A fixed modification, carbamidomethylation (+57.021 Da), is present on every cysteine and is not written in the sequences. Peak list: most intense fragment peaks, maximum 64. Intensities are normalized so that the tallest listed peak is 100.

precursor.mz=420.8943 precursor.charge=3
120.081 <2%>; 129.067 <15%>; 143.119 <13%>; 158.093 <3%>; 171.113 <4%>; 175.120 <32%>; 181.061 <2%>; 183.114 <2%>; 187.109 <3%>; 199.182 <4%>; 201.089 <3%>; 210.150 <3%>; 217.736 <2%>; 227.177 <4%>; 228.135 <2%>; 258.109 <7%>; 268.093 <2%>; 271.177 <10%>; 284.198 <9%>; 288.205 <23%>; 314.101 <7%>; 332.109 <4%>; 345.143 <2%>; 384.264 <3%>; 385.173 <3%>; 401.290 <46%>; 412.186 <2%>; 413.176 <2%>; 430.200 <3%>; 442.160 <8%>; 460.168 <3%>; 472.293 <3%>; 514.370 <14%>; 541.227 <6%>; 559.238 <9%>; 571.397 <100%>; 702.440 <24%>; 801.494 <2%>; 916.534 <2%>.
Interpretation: GAESDVMGLLLR
Reliability: very high, 99%
Lower-ranked matches: none close
PTMs: none
Observed mass: 1259.661 Da
Residues whose order the peaks leave open: G1-A2
Ions assigned: y1 = 175.120 | y2 = 288.205 | y3 = 401.290 | y4 = 514.370 | y5 = 571.397 | y6 = 702.440 | y8 = 916.534 | b2 = 129.067 | b3 = 258.109 | b4 = 345.143 | b5 = 460.168 | b6 = 559.238 | y1-17 = 158.093 | y2-17 = 271.177 | y3-17 = 384.264 | b5-18 = 442.160 | b6-18 = 541.227 | internal GL-28 = 143.119 | internal GL = 171.113 | internal LL-28 = 199.182 | internal AE = 201.089 | internal LL = 227.177 | internal GLL = 284.198 | internal ESD-18 = 314.101 | internal ESD = 332.109

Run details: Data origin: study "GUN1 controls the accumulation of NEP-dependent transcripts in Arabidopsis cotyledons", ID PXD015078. Organism of origin: Arabidopsis thaliana. Recorded for this sample: strain: Col-0; genotype: wild type; material: seedlings (cotyledons); treatment: lincomycin; time: 6 days after sowing; extract: soluble protein fraction. Protein digestion was performed with trypsin. Spectra from Q Exactive.